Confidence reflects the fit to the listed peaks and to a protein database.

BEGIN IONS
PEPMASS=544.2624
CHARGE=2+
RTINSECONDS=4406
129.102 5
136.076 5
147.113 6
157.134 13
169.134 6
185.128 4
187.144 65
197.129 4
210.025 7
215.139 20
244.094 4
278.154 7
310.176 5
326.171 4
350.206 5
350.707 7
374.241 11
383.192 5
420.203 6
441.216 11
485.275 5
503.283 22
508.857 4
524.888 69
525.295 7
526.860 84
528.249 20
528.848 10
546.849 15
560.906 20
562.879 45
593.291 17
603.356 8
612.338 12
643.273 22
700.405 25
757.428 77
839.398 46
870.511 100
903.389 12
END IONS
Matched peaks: 147.113 = y1; 278.154 = y2; 441.216 = y3; 528.249 = y4; 643.273 = y5; 903.389 = y7; 185.128 = b2; 129.102 = y1-H2O; 839.398 = y7-CH4SO; 157.134 = a2; 136.076 = Imm-Y
ID: ALM[Oxidation]IDSYMK [0.90]
PTMs: oxidation on M3; Formula: C47H78N10O15S2; Calculated monoisotopic mass: 1086.5090 Da; Backbone bonds with an ion: 6 of 8; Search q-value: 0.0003; Protein's organism: Chlamydomonas reinhardtii; Precursor neutral mass: 1086.510 Da

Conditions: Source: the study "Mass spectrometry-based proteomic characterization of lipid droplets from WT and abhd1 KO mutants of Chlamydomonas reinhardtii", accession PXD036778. Sample species: Chlamydomonas reinhardtii. Experimental condition: material: isolated lipid droplets; treatment: nitrogen starvation; genotype: wild type. enzyme=trypsin. Run on Q Exactive HF.